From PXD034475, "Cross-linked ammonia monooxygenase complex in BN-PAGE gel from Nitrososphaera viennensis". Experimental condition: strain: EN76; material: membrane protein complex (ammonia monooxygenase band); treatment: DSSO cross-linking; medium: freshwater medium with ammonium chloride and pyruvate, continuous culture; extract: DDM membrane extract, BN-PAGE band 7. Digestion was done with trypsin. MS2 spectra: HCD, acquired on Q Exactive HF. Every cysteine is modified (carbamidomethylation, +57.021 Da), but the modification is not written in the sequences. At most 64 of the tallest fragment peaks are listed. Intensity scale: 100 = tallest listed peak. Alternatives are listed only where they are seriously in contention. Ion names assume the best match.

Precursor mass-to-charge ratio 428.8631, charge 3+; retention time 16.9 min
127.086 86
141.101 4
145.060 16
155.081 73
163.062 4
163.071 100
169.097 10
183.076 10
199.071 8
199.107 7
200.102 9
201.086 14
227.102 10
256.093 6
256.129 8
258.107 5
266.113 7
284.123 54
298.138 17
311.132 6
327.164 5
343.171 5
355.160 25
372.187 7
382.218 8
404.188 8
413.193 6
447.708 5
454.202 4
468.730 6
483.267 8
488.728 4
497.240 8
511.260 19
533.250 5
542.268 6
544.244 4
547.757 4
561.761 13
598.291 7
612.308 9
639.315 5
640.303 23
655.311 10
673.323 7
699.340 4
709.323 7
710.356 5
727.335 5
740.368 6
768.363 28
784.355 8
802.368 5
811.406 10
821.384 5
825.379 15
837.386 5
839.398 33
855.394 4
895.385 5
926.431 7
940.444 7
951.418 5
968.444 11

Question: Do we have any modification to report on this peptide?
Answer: No modification to report.

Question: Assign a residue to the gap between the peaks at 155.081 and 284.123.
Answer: Taking the difference yields 129.042, in agreement with glutamate (E), residue mass 129.043.

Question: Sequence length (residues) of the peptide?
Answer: 13 residues long.

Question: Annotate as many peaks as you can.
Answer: 163.071: y2 +SG, 673.323: y7, 802.368: y8 +E, 155.081: b2 +GP, 284.123: b3 +E, 355.160: b4 +A, 825.379: b8, 413.193: b8(2+), 497.240: b10(2+) +PA, 561.761: b11(2+) +E, 145.060: y2-H2O, 598.291: y6-H2O, 655.311: y7-H2O, 784.355: y8-H2O, 266.113: b3-H2O, 404.188: b8-H2O(2+), 488.728: b10-NH3(2+), 127.086: a2, 256.129: a3, 327.164: a4, 141.101: int. PA-CO, 169.097: int. PA, 183.076: int. EA-H2O, 199.107: int. PE-CO, 200.102: int. AQ, 201.086: int. EA, 227.102: int. PE, 258.107: int. QE, 298.138: int. PEA, 343.171: int. EGR, 382.218: int. GRPA

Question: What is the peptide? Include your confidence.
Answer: GPEAQEGRPAESG
Chance of being right: 99%

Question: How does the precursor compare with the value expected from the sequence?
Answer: Error in ppm: -5.2 (calculated m/z 428.8653).

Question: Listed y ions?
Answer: y2, y7 and y8.

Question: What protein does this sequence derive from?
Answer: Uncharacterized protein (NVIE_027260, A0A060HVD8), residues 32 to 44.